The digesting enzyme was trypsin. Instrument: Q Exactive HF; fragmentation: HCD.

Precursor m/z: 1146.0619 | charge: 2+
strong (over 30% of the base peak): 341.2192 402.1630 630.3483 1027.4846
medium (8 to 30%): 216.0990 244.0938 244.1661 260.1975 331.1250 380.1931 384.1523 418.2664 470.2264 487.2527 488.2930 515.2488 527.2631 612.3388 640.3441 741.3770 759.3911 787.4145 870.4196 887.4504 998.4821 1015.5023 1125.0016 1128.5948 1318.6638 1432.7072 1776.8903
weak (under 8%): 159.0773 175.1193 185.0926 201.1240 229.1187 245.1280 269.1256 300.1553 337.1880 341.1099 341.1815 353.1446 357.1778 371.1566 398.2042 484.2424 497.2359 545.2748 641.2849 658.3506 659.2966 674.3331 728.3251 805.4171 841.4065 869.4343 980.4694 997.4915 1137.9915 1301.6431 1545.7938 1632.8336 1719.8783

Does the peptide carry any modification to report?
Yes, specifically oxidation to kynurenine on W11.

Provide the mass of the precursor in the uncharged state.
Take the m/z, subtract 1.00728, multiply what remains by 2, and you get 2290.109 Da.

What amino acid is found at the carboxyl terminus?
Lysine, symbol K.

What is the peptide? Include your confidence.
ASQDIGSSLNW[Trp->Kynurenin]LQQEPDGTIK
How sure: fairly high

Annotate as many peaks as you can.
159.08 is b2, 201.12 is int(SL), 216.10 is int(SQ), 229.12 is int(DI), 244.09 is int(QD), 260.20 is y2, 269.13 is b3-H2O, 331.13 is int(SQD), 357.18 is int(QDI), 371.16 is int(PDGT), 384.15 is b4-H2O, 402.16 is b4, 418.27 is y4, 484.24 is int(PDGTI), 487.25 is a5, 497.24 is b5-H2O, 515.25 is b5, 612.34 is y6-H2O, 630.35 is y6, 641.28 is b7-H2O, 659.30 is b7, 728.33 is b8-H2O, 741.38 is y7-H2O, 759.39 is y7, 841.41 is b9-H2O, 869.43 is y8-H2O, 870.42 is y8-NH3, 887.45 is y8, 997.49 is y9-H2O, 998.48 is y9-NH3, 1015.50 is y9, 1128.59 is y10, 1301.64 is y11-NH3, 1318.66 is y11, 1432.71 is y12, 1545.79 is y13, 1632.83 is y14, 1719.88 is y15, 1776.89 is y16

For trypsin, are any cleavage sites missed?
Missed sites: 0.